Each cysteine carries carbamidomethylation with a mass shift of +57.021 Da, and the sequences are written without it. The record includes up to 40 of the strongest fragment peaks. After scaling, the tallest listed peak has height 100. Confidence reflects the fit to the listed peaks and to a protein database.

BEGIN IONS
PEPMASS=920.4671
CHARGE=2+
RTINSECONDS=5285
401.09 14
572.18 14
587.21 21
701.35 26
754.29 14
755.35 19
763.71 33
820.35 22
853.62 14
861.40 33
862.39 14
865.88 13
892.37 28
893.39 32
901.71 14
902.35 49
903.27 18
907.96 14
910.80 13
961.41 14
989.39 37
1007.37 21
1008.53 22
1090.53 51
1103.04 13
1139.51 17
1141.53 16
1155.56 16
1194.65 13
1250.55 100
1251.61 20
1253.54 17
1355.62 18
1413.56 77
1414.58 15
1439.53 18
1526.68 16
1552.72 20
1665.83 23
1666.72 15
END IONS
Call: VTILYCTQCNWLLR (prob. 0.99)
Theoretical neutral mass: 1838.9171 Da; Error: +1.4 ppm; Matched intensity: 63%; Bond coverage: 12 of 13; Measured neutral mass: 1838.920 Da; Order taken from the database: V1-T2
Interpreted peaks: [(572.18, "b5-H2O"), (587.21, "y4"), (701.35, "y5"), (763.71, "y11²⁺"), (820.35, "y12²⁺"), (861.40, "y6"), (862.39, "y6+i"), (961.41, "b8-H2O"), (989.39, "y7"), (1090.53, "y8"), (1139.51, "b9"), (1250.55, "y9"), (1251.61, "y9+i"), (1253.54, "b10"), (1413.56, "y10"), (1414.58, "y10+i"), (1439.53, "b11"), (1526.68, "y11"), (1552.72, "b12"), (1665.83, "b13"), (1666.72, "b13+i")]

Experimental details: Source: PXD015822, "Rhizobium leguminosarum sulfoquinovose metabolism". The sample under study is from Rhizobium cf. leguminosarum. The digestion used trypsin. The fragmentation method was CID, and the measurements were made on LTQ Orbitrap Elite. Fragment masses are of low resolution, good to about 0.5 m/z.